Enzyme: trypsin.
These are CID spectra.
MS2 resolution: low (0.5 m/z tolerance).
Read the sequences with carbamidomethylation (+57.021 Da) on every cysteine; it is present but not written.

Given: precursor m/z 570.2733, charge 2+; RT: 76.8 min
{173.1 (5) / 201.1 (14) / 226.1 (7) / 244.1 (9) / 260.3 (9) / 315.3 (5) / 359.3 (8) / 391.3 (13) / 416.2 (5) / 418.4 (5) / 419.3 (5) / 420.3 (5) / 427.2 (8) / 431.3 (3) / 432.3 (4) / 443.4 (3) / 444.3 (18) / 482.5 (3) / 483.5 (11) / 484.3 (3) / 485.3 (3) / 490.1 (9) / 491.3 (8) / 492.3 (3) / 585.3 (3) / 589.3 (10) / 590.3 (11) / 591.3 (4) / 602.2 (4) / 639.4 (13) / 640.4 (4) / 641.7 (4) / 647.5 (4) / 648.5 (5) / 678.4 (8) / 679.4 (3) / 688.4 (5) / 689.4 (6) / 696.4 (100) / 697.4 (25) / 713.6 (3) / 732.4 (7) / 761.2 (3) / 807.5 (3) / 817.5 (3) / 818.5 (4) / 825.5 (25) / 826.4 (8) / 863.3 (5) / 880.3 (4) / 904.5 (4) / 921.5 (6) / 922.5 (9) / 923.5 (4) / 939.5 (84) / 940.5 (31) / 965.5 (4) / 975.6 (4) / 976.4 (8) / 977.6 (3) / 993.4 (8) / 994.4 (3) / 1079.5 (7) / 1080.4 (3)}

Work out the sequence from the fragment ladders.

The precursor has m/z 570.2733 and charge 2+, which gives a neutral mass of 1138.532 Da.

y series, read from the C-terminus, starting from water plus a proton (19.018):
y2 260.3: +241.3 = possibly K/Q + L/I
y3 391.3: +131.0 = M
y5 639.4: +248.1 = possibly F + T, or M(+15.99) + T
y6 696.4: +57.0 = G
y7 825.5: +129.1 = E
y8 939.5: +114.0 = N
Remainder from the last y ion to MH+: 200.0 = possibly A + E, or L/I + S, or T + V

b-ion series, N-terminus onward, starting at 1.007 (a proton):
b2 201.1: +200.1 = possibly A + E, or L/I + S, or T + V
b3 315.3: +114.2 = N
b4 444.3: +129.0 = E
b6 602.2: +157.9 = possibly A + S, or G + T
b? 993.4: +391.2 = unidentified residues
MH+ - H2O - last b ion: 128.1 = K/Q

Given the precursor mass, the b ion at 602.2 and the y ion at 639.4 break bonds that are 101.1 apart: T
Given the precursor mass, the b ion at 602.2 and the y ion at 391.3 break bonds that are 147.0 apart: F
Given the precursor mass, the b ion at 993.4 and the y ion at 260.3 break bonds that are 113.2 apart: L/I

Sequence with mass gaps: [gap 200.1]NEGTFML(K/Q). Read L as L or I.

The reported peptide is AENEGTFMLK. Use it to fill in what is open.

- AE: calculated 200.080, observed 200.1
Total: 1138.533 Da calculated, 1138.532 Da from the precursor.

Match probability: 0.99
Assignments: a_2 (173.1), b_2 (201.1), y_2 (260.3), b_3 (315.3), y_3 (391.3), a_4 (416.2), b_4-NH3 (427.2), b_4 (444.3), b_6-NH3 (585.3), b_6 (602.2), y_5 (639.4), y_5 isotope (640.4), y_6-H2O (678.4), y_6 (696.4), y_6 isotope (697.4), b_7-NH3 (732.4), y_7-H2O (807.5), y_7 (825.5), y_7 isotope (826.4), b_8-NH3 (863.3), y_8-H2O (921.5), y_8-NH3 (922.5), y_8-NH3 isotope (923.5), y_8 (939.5), y_8 isotope (940.5), b_9-NH3 (976.4), b_9-NH3 isotope (977.6), b_9 (993.4), b_9 isotope (994.4)